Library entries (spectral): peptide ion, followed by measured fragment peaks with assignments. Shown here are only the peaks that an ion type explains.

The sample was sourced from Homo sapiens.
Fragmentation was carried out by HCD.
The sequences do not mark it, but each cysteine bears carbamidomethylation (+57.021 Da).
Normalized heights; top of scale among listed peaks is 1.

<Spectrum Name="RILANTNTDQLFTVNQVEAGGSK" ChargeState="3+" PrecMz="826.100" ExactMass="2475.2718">
<mz_array>120.081 129.103 130.087 201.122 216.098 243.109 244.093 249.123 342.177 348.187 383.275 419.226 442.752 454.310 500.268 548.268 564.296 568.362 620.834 647.334 758.363 775.391 783.443 884.490 889.442 988.503 999.514 1089.549 1127.578 1236.633 1240.678</mz_array>
<intensity_array>0.201 0.097 0.058 0.113 0.085 0.424 0.187 0.081 0.381 0.164 0.096 0.121 0.150 0.095 0.372 0.483 0.144 0.151 0.205 0.466 0.112 0.140 0.120 0.177 1.000 0.363 0.394 0.982 0.625 0.445 0.227</intensity_array>
<label>"imm. F" "y1-H2O" "y1-NH3" "int(TV)" "int(NT)" "int(NQ)" "int(DQ)" "int(FT)" "int(VNQ)" "y4" "b3" "y5" "b8(2+)" "b4" "b9(2+)" "y6" "b10(2+)" "b5" "b11(2+)" "y7" "y8-NH3" "y8" "b7" "b8" "y9" "y10" "b9" "y11" "b10" "y12" "b11"</label>
</Spectrum>
ID confidence: 0.99

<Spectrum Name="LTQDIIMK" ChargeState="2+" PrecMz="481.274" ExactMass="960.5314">
<mz_array>129.102 130.086 147.113 187.144 197.129 215.139 227.175 229.120 230.114 278.153 342.199 345.140 357.177 365.201 391.238 458.223 470.262 472.269 504.321 571.305 619.346 730.382 747.406 848.454</mz_array>
<intensity_array>0.343 0.152 0.338 0.810 0.063 0.414 0.045 0.093 0.073 0.433 0.067 0.080 0.291 0.085 0.377 0.186 0.089 0.153 0.217 0.066 0.484 0.492 1.000 0.996</intensity_array>
<label>"y1-H2O" "y1-NH3" "y1" "a2" "b2-H2O" "b2" "int(II)" "int(DI)" "int(TQ)" "y2" "int(DII)" "int(TQD)" "int(QDI)" "y6-H2O(2+)" "y3" "b4" "int(QDII)" "p-H2O(2+)" "y4" "b5" "y5" "y6-NH3" "y6" "y7"</label>
</Spectrum>
ID confidence: 0.99

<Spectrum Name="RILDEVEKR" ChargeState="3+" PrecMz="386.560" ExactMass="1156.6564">
<mz_array>112.087 143.598 157.108 158.092 175.119 201.123 207.627 216.632 217.082 229.118 242.198 245.077 253.165 266.166 270.192 286.187 303.214 321.682 330.687 355.282 380.556 380.889 383.277 388.200 414.246 415.232 432.257 481.277 498.304 501.283 513.312 514.298 531.325 599.352 609.335 610.325 627.346 642.358 660.368 698.417 726.415 775.395 855.462 888.482</mz_array>
<intensity_array>0.034 0.024 0.057 0.024 0.292 0.057 0.077 0.018 0.019 0.045 0.080 0.038 0.022 0.135 0.223 0.051 0.448 0.239 0.073 0.068 0.061 0.061 0.191 0.023 0.144 0.056 0.817 0.074 1.000 0.028 0.016 0.021 0.269 0.145 0.023 0.038 0.747 0.060 0.077 0.034 0.067 0.073 0.020 0.025</intensity_array>
<label>"imm. R-NH3" "y2-NH3(2+)" "y1-H2O" "y1-NH3" "y1" "int(LD-CO)" "y3-H2O(2+)" "y3(2+)" "int(DE-CO)" "int(LD)" "a2" "int(DE)" "b2-NH3" "y4(2+)" "b2" "y2-NH3" "y2" "y5-H2O(2+)" "y5(2+)" "a3" "p-H2O(3+)" "p-H2O(3+) 13C" "b3" "y6(2+)" "y3-H2O" "y3-NH3" "y3" "b4-NH3" "b4" "y8(2+)" "y4-H2O" "y4-NH3" "y4" "a5" "b5-H2O" "b5-NH3" "b5" "y5-H2O" "y5" "a6" "b6" "y6" "b7" "y7"</label>
</Spectrum>
ID confidence: 0.99

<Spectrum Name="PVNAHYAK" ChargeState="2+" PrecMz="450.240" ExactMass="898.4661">
<mz_array>110.072 129.103 130.087 136.076 147.113 169.134 197.129 201.123 218.150 260.138 301.129 311.172 323.147 372.167 377.188 381.213 382.209 422.215 441.236 486.211 491.273 518.274 519.270 589.310 686.329 703.353 753.369 802.422</mz_array>
<intensity_array>0.162 0.272 0.139 0.180 0.185 1.000 0.288 0.042 0.172 0.039 0.111 0.060 0.226 0.114 0.039 0.152 0.037 0.054 0.041 0.144 0.062 0.150 0.223 0.147 0.038 0.607 0.045 0.381</intensity_array>
<label>"imm. H" "y1-H2O" "y1-NH3" "imm. Y" "y1" "a2" "b2" "y2-NH3" "y2" "b5(2+)" "int(HY)" "b3" "int(NAH)" "int(AHY)" "b7(2+)" "y3" "b4" "int(VNAH)" "p-H2O(2+)" "int(NAHY)" "a5" "y4" "b5" "y5" "y6-NH3" "y6" "b7" "y7"</label>
</Spectrum>
ID confidence: 0.99